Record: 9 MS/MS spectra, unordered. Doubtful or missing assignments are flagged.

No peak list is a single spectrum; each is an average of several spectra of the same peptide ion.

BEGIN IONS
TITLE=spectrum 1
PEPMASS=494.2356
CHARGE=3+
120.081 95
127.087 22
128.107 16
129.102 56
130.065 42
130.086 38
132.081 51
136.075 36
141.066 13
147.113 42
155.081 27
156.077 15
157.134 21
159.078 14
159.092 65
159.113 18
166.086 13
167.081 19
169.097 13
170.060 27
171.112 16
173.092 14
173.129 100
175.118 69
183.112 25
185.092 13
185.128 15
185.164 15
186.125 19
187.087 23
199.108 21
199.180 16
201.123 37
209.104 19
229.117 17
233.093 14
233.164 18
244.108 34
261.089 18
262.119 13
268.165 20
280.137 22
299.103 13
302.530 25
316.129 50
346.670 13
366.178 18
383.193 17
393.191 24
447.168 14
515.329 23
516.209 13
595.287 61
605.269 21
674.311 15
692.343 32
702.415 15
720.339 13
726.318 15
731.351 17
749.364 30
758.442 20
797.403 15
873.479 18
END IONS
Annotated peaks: 175.118 y_1+, 393.191 y_3+, 595.287 y_5+, 692.343 y_6+, 346.670 y_6++, 749.364 y_7+, 316.129 b_2+, 447.168 b_3+, 731.351 y_7-H2O+, 366.178 y_7-H2O++, 159.092 W immonium
Candidate: WEMVSVGPTTSMR
Chance of being right: 99%
Modified residues: none; Calculated mass: 1479.6850 Da; Backbone bonds with an ion: 7 of 12; Species: Escherichia coli

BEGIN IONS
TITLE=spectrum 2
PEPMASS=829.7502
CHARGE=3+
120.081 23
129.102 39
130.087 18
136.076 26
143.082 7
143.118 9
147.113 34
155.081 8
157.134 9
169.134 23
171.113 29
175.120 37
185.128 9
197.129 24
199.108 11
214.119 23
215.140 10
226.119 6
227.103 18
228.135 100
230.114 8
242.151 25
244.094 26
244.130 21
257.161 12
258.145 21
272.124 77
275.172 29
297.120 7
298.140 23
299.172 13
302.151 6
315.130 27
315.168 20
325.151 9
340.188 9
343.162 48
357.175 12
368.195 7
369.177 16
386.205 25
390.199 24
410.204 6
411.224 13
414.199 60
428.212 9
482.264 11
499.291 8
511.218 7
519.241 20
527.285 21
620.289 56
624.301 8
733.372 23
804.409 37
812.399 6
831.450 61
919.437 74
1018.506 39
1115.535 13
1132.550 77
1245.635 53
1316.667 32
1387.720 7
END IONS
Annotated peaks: 147.113 y_1+, 275.172 y_2+, 390.199 y_3+, 519.241 y_4+, 620.289 y_5+, 733.372 y_6+, 804.409 y_7+, 919.437 y_8+, 1018.506 y_9+, 1132.550 y_10+, 1245.635 y_11+, 1316.667 y_12+, 1387.720 y_13+, 129.102 y_1-H2O+, 130.087 y_1-NH3+, 257.161 y_2-H2O+, 258.145 y_2-NH3+, 812.399 b_7-NH3+, 242.151 internal VAA, 272.124 internal GDV, 299.172 internal ALN, 343.162 internal GDVA, 357.175 internal DVAA, 136.076 Y immonium
Candidate: VYEHTAKGDVAALNVDALTEN[+0.9840]QK
Chance of being right: 99%
Modified residues: deamidation on N21; Calculated mass: 2486.2289 Da; Backbone bonds with an ion: 13 of 22; Species: Escherichia coli

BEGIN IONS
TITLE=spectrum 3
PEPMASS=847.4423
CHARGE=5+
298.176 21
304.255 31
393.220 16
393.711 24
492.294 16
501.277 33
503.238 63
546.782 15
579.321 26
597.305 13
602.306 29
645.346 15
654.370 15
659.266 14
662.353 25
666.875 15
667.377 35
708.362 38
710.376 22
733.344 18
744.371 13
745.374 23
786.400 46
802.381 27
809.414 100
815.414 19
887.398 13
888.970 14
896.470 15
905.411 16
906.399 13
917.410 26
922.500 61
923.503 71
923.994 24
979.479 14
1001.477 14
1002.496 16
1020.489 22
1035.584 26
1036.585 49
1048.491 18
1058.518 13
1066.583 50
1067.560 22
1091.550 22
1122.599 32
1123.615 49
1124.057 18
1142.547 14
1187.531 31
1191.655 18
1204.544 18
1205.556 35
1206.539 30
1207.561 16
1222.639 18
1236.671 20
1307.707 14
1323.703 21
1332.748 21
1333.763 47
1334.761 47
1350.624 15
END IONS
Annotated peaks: 503.238 y_4+, 602.306 y_5+, 815.414 y_7+, 654.370 b_11++, 923.994 b_16++, 1066.583 b_19++
Candidate: VVELEKPHYIVPEIEAIATDM[+15.9949]LIQLEEEGLNVVPC[+57.0215]AR
Chance of being right: 60%

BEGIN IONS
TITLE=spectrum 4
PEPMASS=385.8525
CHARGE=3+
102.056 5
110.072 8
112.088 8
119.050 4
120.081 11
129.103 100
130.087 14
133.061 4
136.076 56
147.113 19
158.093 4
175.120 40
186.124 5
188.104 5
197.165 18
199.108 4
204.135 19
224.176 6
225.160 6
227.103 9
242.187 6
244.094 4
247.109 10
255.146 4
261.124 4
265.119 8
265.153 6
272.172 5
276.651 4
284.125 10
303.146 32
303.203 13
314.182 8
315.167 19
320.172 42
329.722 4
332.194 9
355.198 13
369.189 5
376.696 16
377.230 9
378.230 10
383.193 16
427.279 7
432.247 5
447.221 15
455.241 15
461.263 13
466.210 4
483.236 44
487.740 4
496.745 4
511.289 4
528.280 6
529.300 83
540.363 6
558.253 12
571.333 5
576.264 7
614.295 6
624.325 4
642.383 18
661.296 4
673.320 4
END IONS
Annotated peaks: 147.113 y_1+, 204.135 y_2+, 332.194 y_3+, 447.221 y_4+, 576.264 y_5+, 673.320 y_6+, 496.745 y_8++, 320.172 b_2+, 483.236 b_3+, 129.103 y_1-H2O+, 130.087 y_1-NH3+, 186.124 y_2-H2O+, 314.182 y_3-H2O+, 315.167 y_3-NH3+, 558.253 y_5-H2O+, 487.740 y_8-H2O++, 303.146 b_2-NH3+, 466.210 b_3-NH3+, 455.241 a_3+, 102.056 E immonium, 112.088 R-NH3 immonium, 136.076 Y immonium
Candidate: YRYPEDQGK
Chance of being right: 99%
Modified residues: none; Calculated mass: 1154.5356 Da; Backbone bonds with an ion: 8 of 8

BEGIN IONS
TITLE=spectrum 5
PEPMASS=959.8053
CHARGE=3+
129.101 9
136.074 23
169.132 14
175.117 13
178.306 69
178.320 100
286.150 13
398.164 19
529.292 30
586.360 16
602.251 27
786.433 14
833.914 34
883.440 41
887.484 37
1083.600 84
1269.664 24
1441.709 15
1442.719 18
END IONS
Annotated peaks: 175.117 y_1+, 586.360 y_5+, 786.433 y_7+, 887.484 y_8+, 1083.600 y_10+, 1269.664 y_12+, 1441.709 y_14+, 833.914 y_17++, 286.150 b_2+, 398.164 internal PGAGN[+0.9840], 1442.719 y_14+ iso1
Candidate: VWGDIPDNSVQPGAGN[+0.9840]GEPVTAEVLAQR
Chance of being right: 90%
Modified residues: deamidation on N16; Calculated mass: 2876.3941 Da; Backbone bonds with an ion: 9 of 27; Species: Escherichia coli

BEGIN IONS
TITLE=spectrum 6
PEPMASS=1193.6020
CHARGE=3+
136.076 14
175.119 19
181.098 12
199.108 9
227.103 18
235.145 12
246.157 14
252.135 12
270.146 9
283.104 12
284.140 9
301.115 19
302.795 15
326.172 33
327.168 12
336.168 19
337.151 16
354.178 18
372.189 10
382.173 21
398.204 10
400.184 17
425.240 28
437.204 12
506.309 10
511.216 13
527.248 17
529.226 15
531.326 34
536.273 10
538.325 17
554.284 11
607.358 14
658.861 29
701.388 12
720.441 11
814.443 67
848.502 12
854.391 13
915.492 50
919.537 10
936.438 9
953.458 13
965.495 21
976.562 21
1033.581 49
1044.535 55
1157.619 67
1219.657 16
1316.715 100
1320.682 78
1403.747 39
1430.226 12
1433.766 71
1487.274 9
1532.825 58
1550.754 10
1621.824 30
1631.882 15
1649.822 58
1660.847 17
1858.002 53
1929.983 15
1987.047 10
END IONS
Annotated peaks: 175.119 y_1+, 246.157 y_2+, 506.309 y_4+, 607.358 y_5+, 720.441 y_6+, 848.502 y_7+, 919.537 y_8+, 976.562 y_9+, 1033.581 y_10+, 1219.657 y_11+, 1316.715 y_12+, 658.861 y_12++, 1403.747 y_13+, 1660.847 y_16+, 1929.983 y_19+, 965.495 y_19++, 1550.754 b_13+, 1649.822 b_14+, 235.145 a_2+, 1621.824 a_14+, 252.135 internal PTA-H2O, 270.146 internal PTA, 327.168 internal PTAG, 398.204 internal PTAGA, 527.248 internal PTAGAE, 136.076 Y immonium
Candidate: YVDTQLPVREDFSVPTAGAESPWGGAQLTFIAR
Chance of being right: 99%
Modified residues: none; Calculated mass: 3577.7841 Da; Backbone bonds with an ion: 15 of 32

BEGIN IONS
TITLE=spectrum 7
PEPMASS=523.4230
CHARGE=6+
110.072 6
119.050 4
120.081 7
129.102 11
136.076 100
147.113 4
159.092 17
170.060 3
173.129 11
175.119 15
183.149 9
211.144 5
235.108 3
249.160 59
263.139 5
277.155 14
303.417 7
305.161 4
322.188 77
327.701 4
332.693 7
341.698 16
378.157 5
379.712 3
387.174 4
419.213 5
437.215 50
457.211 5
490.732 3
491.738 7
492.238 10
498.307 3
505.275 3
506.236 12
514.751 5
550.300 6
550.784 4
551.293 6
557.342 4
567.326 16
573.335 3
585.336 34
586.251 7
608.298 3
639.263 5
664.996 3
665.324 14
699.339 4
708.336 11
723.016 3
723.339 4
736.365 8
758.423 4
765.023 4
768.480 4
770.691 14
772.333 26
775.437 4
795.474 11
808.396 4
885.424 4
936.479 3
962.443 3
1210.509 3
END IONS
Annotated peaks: 175.119 y_1+, 322.188 y_2+, 437.215 y_3+, 550.300 y_4+, 665.324 y_5+, 736.365 y_6+, 936.479 y_8+, 277.155 b_2+, 514.751 b_9++, 305.161 y_2-NH3+, 249.160 a_2+, 110.072 H immonium, 120.081 F immonium, 136.076 Y immonium
Candidate: YLSGYGHHIIDDDGGKDDKLSLADIDFR
Chance of being right: 90%
Modified residues: none; Calculated mass: 3134.4945 Da; Backbone bonds with an ion: 9 of 27

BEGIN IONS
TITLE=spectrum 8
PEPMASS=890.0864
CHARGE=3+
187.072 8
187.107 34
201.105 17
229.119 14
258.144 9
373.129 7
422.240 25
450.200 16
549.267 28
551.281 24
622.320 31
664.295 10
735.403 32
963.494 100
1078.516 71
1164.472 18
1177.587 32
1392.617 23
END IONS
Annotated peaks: 422.240 y_3+, 551.281 y_4+, 622.320 y_5+, 735.403 y_6+, 963.494 y_8+, 1078.516 y_9+, 1177.587 y_10+, 450.200 b_4+, 549.267 b_5+, 664.295 b_6+, 1164.472 b_11+, 258.144 y_2-NH3+, 187.072 internal N[+0.9840]A, 229.119 internal ID, 373.129 internal DEQ
Candidate: YTQGVDEQGN[+0.9840]AIDVVDPMLAEFQK
Chance of being right: 90%
Alternative assignments: YTQGVDEQ[+0.9840]GNAIDVVDPMLAEFQK, 5%
Positional isomers that this scan does not fully resolve.
Modified residues: deamidation on N10; Calculated mass: 2667.2374 Da; Backbone bonds with an ion: 11 of 23; Species: Escherichia coli

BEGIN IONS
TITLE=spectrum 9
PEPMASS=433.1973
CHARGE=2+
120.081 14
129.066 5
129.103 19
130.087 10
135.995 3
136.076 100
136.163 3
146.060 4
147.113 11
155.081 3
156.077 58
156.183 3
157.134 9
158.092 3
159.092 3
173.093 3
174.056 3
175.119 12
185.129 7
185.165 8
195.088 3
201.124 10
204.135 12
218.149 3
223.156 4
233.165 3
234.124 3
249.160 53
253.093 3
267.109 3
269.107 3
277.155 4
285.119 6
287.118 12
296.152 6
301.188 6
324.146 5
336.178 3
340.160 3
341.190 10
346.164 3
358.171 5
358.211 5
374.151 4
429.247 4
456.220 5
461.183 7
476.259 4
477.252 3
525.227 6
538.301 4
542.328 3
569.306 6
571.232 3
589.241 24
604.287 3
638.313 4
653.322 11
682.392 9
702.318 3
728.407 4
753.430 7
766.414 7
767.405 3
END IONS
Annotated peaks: 156.077 y_1+, 287.118 y_2+, 374.151 y_3+, 461.183 y_4+, 589.241 y_6+, 277.155 b_2+, 269.107 y_2-H2O+, 571.232 y_6-H2O+, 249.160 a_2+, 129.066 internal GA, 136.076 Y immonium
Candidate: YIGASSMH
Chance of being right: 99%
Modified residues: none; Calculated mass: 864.3800 Da; Backbone bonds with an ion: 5 of 7; Species: Escherichia coli

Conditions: Sample species: Escherichia coli. Fragmentation: HCD.